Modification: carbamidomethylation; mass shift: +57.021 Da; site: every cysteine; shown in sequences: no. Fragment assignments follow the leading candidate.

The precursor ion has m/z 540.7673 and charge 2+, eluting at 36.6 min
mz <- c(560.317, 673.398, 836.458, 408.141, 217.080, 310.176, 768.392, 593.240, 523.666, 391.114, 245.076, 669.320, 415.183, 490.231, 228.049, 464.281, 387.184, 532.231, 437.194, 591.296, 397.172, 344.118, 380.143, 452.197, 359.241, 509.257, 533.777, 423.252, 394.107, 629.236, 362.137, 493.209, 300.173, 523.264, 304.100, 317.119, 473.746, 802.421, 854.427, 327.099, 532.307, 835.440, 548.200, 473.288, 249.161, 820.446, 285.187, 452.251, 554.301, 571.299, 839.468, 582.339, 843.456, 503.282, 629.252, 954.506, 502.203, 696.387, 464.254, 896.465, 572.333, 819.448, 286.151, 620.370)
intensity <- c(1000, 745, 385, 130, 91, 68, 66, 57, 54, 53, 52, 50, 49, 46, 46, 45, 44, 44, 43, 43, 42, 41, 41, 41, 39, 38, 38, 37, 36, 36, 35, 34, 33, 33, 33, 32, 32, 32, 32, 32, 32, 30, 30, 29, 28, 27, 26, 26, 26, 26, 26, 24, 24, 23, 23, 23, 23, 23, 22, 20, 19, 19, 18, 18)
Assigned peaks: 217.080 is a2 | 245.076 is b2 | 359.241 is y3 | 380.143 is a3 | 408.141 is b3 | 473.288 is y4 | 560.317 is y5 | 673.398 is y6 | 819.448 is y7-NH3 | 836.458 is y7
Likeliest peptide: DEYISNIAR (prob. 99%)
Modified residues: none; Monoisotopic mass: 1079.5247 Da; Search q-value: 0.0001; Order not fixed by the main ion series: D1-E2, I7-R9

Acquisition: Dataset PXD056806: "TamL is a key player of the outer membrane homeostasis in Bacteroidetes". The sample derives from Flavobacterium johnsoniae. Cleavage enzyme: trypsin. MS instrument: timsTOF Pro.